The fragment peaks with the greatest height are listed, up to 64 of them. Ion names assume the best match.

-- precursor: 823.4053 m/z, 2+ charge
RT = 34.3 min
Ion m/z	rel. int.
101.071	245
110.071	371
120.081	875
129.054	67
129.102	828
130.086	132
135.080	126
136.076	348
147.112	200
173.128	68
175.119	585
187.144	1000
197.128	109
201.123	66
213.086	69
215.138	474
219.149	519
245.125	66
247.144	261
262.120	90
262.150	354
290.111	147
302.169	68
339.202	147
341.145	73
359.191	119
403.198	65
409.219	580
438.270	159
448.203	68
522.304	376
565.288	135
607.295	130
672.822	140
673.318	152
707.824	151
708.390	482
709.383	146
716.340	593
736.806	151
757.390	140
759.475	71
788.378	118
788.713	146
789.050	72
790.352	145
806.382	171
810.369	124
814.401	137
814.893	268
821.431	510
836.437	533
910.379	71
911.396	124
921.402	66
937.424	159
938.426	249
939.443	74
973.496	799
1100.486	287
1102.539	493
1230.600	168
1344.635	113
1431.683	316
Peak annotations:
- 175.119: y1
- 262.150: y2
- 409.219: y3
- 522.304: y4
- 708.390: y5
- 836.437: y6
- 973.496: y7
- 1102.539: y8
- 1230.600: y9
- 1344.635: y10
- 672.822: y10++
- 1431.683: y11
- 716.340: y11++
- 215.138: b2
- 302.169: b3
- 673.318: b6
- 810.369: b7
- 938.426: b8
- 245.125: y2-NH3
- 607.295: y9-NH3++
- 707.824: y11-NH3++
- 197.128: b2-H2O
- 921.402: b8-NH3
- 187.144: a2
- 814.401: p-H2O++
- 814.893: p-NH3++
- 173.128: internal LS-CO
- 201.123: internal LS
- 565.288: internal HQWL
- 101.071: imm(Q)
- 110.071: imm(H)
- 120.081: imm(F)
Leading candidate: TLSNQEHQWLFSR [99%]
Elemental formula: C73H108N22O22
Calculated monoisotopic mass: 1644.8009 Da
Precursor mass error: -2.9 ppm
Bonds covered: 11 of 12
Organism: Homo sapiens
Observed mass: 1644.796 Da
Residues whose order the peaks leave open: T1-L2

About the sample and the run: The sample was taken from Homo sapiens. The sample: run type: fraction series; strain: MHCC97H; material: cells; health: hepatocellular carcinoma; method: Q Exactive, data-dependent LC-MS/MS. Fragmentation was done with HCD.